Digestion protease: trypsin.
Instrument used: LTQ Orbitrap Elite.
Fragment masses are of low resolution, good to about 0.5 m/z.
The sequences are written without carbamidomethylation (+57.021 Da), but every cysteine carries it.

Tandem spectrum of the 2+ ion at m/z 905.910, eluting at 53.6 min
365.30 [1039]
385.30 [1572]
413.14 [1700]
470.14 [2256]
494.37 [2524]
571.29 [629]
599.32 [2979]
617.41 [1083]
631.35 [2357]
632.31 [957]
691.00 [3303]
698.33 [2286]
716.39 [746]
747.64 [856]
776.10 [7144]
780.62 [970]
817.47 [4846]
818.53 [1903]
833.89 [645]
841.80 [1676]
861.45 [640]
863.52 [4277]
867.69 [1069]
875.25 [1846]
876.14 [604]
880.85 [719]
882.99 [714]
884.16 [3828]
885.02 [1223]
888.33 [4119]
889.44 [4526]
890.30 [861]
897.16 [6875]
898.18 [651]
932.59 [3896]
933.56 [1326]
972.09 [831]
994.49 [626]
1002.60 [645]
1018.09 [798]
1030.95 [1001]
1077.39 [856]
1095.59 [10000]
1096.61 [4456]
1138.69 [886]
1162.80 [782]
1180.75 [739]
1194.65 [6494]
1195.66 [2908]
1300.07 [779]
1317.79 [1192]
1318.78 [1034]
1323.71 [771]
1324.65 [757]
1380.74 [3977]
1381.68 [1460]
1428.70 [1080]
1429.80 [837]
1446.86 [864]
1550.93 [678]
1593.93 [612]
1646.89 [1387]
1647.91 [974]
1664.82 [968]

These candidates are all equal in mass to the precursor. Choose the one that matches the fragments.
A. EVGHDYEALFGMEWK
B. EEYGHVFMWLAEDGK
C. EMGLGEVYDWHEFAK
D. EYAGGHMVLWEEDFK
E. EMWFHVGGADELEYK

Option: C; peptide: EMGLGEVYDWHEFAK. Matched b and y ions per candidate: 2 for A, 6 for B, 22 for C, 2 for D and 5 for E.

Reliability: 0.99
Interpreted peaks: 365.30 y3+ | 413.14 b4-H2O+ | 494.37 y4+ | 599.32 b6-H2O+ | 617.41 b6+ | 631.35 y5+ | 632.31 y5+ M+1 | 691.00 y11++ | 698.33 b7-H2O+ | 716.39 b7+ | 747.64 y12++ | 776.10 y13++ | 817.47 y6+ | 818.53 y6+ M+1 | 841.80 y14++ | 861.45 b8-H2O+ | 897.16 precursor-H2O++ | 932.59 y7+ | 933.56 y7+ M+1 | 994.49 b9+ | 1095.59 y8+ | 1096.61 y8+ M+1 | 1180.75 b10+ | 1194.65 y9+ | 1195.66 y9+ M+1 | 1317.79 b11+ | 1318.78 b11+ M+1 | 1323.71 y10+ | 1324.65 y10+ M+1 | 1380.74 y11+ | 1381.68 y11+ M+1 | 1428.70 b12-H2O+ | 1429.80 b12-H2O+ M+1 | 1550.93 y13+ | 1593.93 b13+ | 1664.82 b14+